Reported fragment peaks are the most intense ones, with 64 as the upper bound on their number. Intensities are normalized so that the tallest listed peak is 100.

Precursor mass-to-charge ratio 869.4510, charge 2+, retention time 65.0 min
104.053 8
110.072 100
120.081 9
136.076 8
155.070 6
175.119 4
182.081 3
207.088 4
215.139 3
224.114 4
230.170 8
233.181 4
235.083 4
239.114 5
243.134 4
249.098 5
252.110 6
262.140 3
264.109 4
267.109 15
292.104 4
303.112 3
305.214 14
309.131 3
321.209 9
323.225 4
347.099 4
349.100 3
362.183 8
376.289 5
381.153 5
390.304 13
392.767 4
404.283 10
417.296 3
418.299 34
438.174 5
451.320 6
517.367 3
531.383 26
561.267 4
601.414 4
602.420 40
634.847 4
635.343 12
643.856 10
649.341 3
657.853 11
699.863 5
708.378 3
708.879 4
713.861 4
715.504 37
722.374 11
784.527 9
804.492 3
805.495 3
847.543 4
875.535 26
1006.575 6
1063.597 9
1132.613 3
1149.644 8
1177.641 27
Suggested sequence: [+304.2071]-ILALC[+57.0215]MGNHELY
Confidence: 99%
PTMs: a TMTpro tag on the N-terminus and carbamidomethylation on C5 | Error: -2.3 ppm | Explained intensity: 73% | Backbone bonds with an ion: 11 of 11 | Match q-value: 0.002 | Residues whose order the peaks leave open: none
Assignments: immonium M = 104.053 | immonium H = 110.072 | immonium Y = 136.076 | y1+ = 182.081 | int. EL-CO = 215.139 | int. NH-CO = 224.114 | int. HE-CO = 239.114 | int. EL = 243.134 | int. HE-H2O = 249.098 | int. NH = 252.110 | int. HE = 267.109 | int. MGN = 303.112 | intact tag = 305.214 | int. GNH = 309.131 | int. C[+57.0215]MG = 349.100 | int. NHE = 381.153 | a1+ = 390.304 | b1+ = 418.299 | int. GNHE = 438.174 | b2+ = 531.383 | y4+ = 561.267 | b3+ = 602.420 | b9-NH3++ = 649.341 | b9++ = 657.853 | b10-NH3++ = 713.861 | b4+ = 715.504 | b10++ = 722.374 | a5+ = 847.543 | b5+ = 875.535 | b6+ = 1006.575 | b7+ = 1063.597 | a8+ = 1149.644 | b8+ = 1177.641

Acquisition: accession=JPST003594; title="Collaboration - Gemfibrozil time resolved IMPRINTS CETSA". The analysed material came from Homo sapiens. Cleavage enzyme: trypsin. Mass spectrometer: Q Exactive. Fragmentation method: HCD.